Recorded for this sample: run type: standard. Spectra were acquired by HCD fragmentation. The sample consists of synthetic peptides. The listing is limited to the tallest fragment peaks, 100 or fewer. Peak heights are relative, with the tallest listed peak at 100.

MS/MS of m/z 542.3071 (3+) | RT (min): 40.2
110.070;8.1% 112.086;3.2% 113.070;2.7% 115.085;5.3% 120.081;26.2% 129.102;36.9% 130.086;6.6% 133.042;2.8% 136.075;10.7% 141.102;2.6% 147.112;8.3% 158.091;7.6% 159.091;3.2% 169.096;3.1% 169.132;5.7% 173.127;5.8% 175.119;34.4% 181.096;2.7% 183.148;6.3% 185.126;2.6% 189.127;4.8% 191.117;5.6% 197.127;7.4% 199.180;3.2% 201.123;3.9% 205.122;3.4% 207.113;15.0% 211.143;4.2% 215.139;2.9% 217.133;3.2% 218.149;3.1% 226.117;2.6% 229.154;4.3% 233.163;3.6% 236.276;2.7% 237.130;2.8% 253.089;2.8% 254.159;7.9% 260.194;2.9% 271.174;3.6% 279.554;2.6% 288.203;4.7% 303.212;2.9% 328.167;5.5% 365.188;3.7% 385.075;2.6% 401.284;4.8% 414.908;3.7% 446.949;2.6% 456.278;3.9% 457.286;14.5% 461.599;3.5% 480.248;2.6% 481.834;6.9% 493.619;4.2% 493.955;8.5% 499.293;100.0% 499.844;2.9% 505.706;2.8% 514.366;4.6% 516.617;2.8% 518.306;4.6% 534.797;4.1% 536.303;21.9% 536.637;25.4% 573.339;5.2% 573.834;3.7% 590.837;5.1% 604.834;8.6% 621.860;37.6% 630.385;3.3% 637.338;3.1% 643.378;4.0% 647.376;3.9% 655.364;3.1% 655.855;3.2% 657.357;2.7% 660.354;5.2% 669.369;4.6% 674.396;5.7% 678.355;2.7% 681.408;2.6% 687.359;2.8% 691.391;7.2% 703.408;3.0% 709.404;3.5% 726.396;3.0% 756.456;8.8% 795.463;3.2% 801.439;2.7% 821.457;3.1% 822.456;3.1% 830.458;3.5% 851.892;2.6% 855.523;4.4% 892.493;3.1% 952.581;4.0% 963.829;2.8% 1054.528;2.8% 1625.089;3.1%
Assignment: EPRPPRAFC[Carbamidomethyl]LLLR (prob. 99%)
Chemical formula: C73H121N23O17S; Mass error: -2.3 ppm; Intensity explained: 47%; Bond coverage: 10 of 12; Order not shown by the fragments: P2-R3, P5-R6
Fragment assignments: imm R-NH3 = 112.09, imm F = 120.08, imm C(cam) = 133.04, y1-NH3 = 158.09, y1 = 175.12, y2-NH3 = 271.17, y2 = 288.20, b3-H2O = 365.19, y3 = 401.28, y10^3 = 414.91, b4 = 480.25, y12^3 = 499.29, y4 = 514.37, parent-H2O^3 = 536.30, parent-NH3^3 = 536.64, y9^2 = 573.34, y10^2 = 621.86, y5-NH3 = 657.36, b11-H2O^2 = 660.35, b11^2 = 669.37, y5 = 674.40, y11-NH3^2 = 691.39, y6 = 821.46, y6 13C = 822.46, y7 = 892.49